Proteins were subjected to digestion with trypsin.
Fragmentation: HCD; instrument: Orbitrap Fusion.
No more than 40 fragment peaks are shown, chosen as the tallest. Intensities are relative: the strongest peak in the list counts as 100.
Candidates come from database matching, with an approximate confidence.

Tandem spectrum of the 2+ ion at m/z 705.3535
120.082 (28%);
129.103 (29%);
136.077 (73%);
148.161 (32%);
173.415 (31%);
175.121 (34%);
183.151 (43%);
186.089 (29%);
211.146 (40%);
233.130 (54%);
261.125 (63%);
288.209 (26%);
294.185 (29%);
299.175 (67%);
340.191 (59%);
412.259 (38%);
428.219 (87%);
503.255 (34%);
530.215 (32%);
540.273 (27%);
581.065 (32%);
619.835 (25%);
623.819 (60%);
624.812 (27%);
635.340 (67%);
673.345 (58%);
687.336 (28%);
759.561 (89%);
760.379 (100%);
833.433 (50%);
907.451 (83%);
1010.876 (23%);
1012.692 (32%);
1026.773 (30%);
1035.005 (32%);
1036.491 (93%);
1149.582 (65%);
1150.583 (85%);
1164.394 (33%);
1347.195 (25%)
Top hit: YPLEFSGGQQQR (confidence 99%)
Mods: none; Monoisotopic mass: 1408.6735 Da; Error: +13.4 ppm; Bond coverage: 7 of 11; Precursor neutral mass: 1408.692 Da
Peak assignments:
ion	m/z
y7	760.379
y9	1036.491
y10 iso1	1150.583
y8	907.451
imm(Y)	136.077
y10	1149.582
b2	261.125
y11^2	623.819
internal-PLE	340.191
y6	673.345
a2	233.130
y1	175.121
b4	503.255
imm(F)	120.082